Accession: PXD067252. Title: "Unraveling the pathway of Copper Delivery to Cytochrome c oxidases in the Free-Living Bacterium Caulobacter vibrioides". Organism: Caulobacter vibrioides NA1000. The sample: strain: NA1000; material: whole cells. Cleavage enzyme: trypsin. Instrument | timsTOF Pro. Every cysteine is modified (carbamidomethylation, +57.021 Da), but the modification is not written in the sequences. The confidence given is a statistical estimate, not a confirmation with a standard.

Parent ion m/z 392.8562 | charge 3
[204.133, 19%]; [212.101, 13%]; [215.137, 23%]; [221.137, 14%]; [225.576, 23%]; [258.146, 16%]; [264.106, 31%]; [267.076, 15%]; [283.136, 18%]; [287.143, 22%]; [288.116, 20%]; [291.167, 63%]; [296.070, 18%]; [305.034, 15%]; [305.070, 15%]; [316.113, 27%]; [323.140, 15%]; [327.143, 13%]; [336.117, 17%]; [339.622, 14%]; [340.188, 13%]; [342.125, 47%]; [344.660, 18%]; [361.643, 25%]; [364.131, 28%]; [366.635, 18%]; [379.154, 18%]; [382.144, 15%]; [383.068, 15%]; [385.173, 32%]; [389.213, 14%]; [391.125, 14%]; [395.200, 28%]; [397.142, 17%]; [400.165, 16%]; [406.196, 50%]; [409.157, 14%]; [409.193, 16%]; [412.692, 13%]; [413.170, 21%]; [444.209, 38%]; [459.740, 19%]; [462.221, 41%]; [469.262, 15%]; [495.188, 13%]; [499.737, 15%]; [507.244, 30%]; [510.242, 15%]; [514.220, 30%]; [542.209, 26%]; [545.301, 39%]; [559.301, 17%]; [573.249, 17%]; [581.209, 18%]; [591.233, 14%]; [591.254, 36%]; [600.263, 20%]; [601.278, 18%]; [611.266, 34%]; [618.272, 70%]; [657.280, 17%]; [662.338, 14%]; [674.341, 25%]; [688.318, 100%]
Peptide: GSHLFQTDSGK (high)
Modified residues: none; Formula: C50H77N15O18; Theoretical neutral mass: 1175.5571 Da; Error: -8.8 ppm; Share of listed intensity explained: 19%; Backbone bonds with an ion: 5 of 10; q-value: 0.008; Source protein: Metallophosphatase domain protein (CCNA_03353, A0A0H3CEN8); Order taken from the database: G1-L4, F5-Q6, G10-K11
Fragment ions:
y2+: 204.13
y3+: 291.17
y4+: 406.20
y5+: 507.24
b4+: 395.20
y6-NH3+: 618.27
b3-H2O+: 264.11